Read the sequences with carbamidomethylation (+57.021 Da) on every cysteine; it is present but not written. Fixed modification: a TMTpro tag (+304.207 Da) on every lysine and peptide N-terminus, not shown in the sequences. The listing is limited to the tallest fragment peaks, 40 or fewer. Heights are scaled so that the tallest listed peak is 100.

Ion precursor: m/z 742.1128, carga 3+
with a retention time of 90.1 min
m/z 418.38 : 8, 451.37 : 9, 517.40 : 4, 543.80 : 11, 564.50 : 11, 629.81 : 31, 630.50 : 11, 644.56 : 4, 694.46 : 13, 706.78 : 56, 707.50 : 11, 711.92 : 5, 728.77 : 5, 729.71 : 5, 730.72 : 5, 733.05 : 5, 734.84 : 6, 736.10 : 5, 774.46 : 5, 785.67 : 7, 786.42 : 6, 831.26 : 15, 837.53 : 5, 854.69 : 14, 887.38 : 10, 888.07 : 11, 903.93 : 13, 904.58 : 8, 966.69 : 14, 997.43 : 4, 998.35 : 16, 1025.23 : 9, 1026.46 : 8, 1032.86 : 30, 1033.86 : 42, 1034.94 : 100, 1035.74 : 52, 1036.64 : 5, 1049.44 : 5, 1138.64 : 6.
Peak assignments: b6^2 (629.81), b9^2 (831.26), y9^2 (854.69), y5 (966.69), y10^2 (903.93), b7^2 (694.46), y2 (564.50), b4^2 (543.80), b10^2 (887.38), y1 (451.37), b1 (418.38), y7 (1138.64), y4 (837.53), b8^2 (774.46), b2 (517.40)
Peptide matches:
#1 IVHKGDECILK, 0.99
Modifications: only the fixed ones
Elemental formula: C81[13C]21H173N19[15N]6O26S
Error: -2.9 ppm
Share of listed intensity explained: 29%
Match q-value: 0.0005
Taxon: Homo sapiens
Measured neutral mass: 2223.317 Da

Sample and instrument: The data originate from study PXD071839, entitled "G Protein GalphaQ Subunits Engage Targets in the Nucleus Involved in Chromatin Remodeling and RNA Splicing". The sample under study is from Homo sapiens. Experimental condition: strain: HEK293A; material: cells; extract: streptavidin pulldown of biotinylated proteins; multiplexed conditions: Galphaq(Q209L)-TurboID, Galphaq(wild type)-TurboID, TurboID-CaaX control. The protein sample was treated with trypsin for digestion. Instrument: Orbitrap Fusion (fragmentation by CID). MS2 resolution: low (0.5 m/z tolerance).